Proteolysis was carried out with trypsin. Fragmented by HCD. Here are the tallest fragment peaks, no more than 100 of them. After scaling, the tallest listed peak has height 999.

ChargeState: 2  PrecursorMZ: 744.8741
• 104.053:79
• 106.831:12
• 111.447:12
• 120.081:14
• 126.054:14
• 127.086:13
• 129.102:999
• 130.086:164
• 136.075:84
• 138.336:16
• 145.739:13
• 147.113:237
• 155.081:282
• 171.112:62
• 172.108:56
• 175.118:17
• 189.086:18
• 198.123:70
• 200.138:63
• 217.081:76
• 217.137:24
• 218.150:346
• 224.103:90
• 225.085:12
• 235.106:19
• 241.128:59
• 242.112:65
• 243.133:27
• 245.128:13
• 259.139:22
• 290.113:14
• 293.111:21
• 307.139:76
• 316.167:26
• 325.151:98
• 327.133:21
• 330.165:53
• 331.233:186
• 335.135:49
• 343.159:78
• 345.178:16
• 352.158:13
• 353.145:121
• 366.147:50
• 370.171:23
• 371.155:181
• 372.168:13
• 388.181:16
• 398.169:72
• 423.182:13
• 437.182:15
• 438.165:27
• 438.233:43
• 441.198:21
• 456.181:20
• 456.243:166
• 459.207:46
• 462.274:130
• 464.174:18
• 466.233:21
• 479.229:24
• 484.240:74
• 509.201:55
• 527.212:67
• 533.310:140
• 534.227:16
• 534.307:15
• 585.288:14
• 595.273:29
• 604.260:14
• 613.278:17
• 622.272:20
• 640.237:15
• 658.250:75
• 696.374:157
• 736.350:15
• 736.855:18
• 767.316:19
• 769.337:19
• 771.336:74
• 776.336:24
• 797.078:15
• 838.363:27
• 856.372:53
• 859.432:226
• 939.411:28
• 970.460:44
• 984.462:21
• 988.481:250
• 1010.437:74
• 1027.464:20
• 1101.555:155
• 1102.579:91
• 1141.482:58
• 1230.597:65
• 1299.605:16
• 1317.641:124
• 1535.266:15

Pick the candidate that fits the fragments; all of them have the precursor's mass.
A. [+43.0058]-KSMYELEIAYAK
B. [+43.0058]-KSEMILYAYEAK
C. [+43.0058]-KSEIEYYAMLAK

Answer: C
Matched ions (b and y): 6 for A, 8 for B and 15 for C.

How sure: 0.99
Fragment ions: {"129.10": "y(1)-H2O", "218.15": "y(2)", "988.48": "y(8)", "147.11": "y(1)", "859.43": "y(7)", "331.23": "y(3)", "371.16": "b(3)-NH3", "130.09": "y(1)-NH3", "696.37": "y(6)", "1101.56": "y(9)", "533.31": "y(5)", "462.27": "y(4)", "1317.64": "y(11)", "136.08": "Y immonium", "104.05": "M immonium", "217.08": "internal SE", "1010.44": "b(8)-NH3", "484.24": "b(4)-NH3", "398.17": "internal YYA", "527.21": "internal EYYA", "242.11": "b(2)-NH3", "1230.60": "y(10)", "200.14": "y(2)-H2O", "241.13": "b(2)-H2O", "1141.48": "b(9)-NH3", "172.11": "b(1)", "330.17": "internal SEI", "366.15": "internal YAM", "459.21": "internal SEIE", "970.46": "y(8)-H2O", "939.41": "b(7)-NH3", "243.13": "internal EI", "316.17": "internal AML", "479.23": "internal YAML", "370.17": "b(3)-H2O", "259.14": "b(2)", "293.11": "internal EY", "327.13": "internal YY", "1027.46": "b(8)", "235.11": "internal YA", "189.09": "internal SE-CO", "613.28": "b(5)-NH3", "388.18": "b(3)"}